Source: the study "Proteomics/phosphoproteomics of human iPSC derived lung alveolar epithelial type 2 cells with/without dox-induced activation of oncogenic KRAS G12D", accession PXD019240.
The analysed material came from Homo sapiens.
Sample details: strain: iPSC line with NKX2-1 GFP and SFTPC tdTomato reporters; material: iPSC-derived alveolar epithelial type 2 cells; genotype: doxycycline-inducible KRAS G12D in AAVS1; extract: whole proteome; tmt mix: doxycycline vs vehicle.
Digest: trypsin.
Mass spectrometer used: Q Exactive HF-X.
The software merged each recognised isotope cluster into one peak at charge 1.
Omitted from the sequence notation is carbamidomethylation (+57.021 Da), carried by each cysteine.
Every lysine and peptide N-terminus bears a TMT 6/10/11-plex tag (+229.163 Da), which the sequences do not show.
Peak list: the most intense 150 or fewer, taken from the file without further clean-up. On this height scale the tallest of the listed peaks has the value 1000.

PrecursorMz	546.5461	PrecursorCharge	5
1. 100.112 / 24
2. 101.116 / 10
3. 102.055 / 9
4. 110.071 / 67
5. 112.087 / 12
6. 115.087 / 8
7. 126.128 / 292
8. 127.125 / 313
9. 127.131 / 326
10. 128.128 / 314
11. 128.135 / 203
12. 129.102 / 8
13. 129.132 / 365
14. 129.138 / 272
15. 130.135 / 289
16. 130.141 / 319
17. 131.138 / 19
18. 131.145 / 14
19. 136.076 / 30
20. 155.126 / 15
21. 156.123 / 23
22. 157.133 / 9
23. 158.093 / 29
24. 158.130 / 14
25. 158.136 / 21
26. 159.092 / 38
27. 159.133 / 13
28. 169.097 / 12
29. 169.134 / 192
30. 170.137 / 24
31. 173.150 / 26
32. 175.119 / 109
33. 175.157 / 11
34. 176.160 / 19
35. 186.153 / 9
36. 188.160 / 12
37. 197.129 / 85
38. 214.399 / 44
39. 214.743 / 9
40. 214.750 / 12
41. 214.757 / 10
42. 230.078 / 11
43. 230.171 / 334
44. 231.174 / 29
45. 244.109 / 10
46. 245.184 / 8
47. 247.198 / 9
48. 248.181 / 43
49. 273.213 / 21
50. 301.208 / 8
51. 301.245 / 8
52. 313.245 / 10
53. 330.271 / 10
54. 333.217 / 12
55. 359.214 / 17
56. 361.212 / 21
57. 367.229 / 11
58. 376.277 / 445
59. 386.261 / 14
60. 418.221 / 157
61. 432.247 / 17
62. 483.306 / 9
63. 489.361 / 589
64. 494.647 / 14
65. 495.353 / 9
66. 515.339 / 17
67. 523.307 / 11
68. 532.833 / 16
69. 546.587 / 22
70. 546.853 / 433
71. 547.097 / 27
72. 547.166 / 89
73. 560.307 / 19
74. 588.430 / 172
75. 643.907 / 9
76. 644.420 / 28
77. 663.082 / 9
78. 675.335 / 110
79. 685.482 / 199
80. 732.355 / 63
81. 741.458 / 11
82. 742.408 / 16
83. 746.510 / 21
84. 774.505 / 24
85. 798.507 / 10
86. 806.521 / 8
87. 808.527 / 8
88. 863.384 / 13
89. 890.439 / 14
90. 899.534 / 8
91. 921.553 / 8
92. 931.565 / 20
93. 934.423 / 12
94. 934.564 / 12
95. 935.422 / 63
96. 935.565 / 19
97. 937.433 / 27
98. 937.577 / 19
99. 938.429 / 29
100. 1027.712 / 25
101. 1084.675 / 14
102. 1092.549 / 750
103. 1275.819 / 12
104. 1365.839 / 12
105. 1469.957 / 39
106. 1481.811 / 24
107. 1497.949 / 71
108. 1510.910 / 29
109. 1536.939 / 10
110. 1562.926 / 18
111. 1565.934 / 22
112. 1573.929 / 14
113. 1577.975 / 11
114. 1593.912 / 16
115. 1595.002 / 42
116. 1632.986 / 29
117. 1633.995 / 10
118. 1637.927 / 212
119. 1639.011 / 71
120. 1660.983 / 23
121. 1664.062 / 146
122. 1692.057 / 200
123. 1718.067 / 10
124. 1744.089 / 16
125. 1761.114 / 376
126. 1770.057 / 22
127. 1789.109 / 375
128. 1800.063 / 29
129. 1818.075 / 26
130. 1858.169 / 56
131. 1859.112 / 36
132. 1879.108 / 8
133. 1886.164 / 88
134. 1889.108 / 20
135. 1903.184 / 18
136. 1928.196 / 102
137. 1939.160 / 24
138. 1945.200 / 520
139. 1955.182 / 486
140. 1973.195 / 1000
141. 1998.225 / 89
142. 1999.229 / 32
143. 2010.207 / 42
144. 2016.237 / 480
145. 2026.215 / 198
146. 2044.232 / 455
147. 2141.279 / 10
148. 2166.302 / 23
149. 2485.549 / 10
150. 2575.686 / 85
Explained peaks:
y1 +K 376.277
y2 +I 489.361
y2^2 245.184
y3 +V 588.430
y4 +P 685.482
b1 +E 359.214
b7 1497.949
b8 +P 1595.002
b9 +P 1692.057
b10 +P 1789.109
b11 +P 1886.164
b12 +S 1973.195
b13 +A 2044.232
b14 +P 2141.279
b8-NH3 1577.975
b12-H2O 1955.182
b13-H2O 2026.215
a7 1469.957
a9 1664.062
a10 1761.114
a11 1858.169
a12 1945.200
a13 2016.237
internal AP 169.097
internal PV-CO 169.134
internal PV 197.129
imm. E 102.055
imm. R-NH3 112.087
cleaved tag 230.171
reporter ion 126.128
reporter ion 127.125
reporter ion 127.131
reporter ion 128.128
reporter ion 128.135
reporter ion 129.132
reporter ion 129.138
reporter ion 130.135
reporter ion 130.141
reporter ion 131.138
reporter ion 131.145
internal PV-CO M+1 170.137
cleaved tag M+1 231.174
Suggested sequence: EGNRPKKPPPPSAPVIK
How sure: almost certain
Not ruled out: none
Modifications: only the fixed ones; Theoretical neutral mass: 2727.6935 Da; Error: +0.2 ppm; Intensity explained: 70%; Organism: Homo sapiens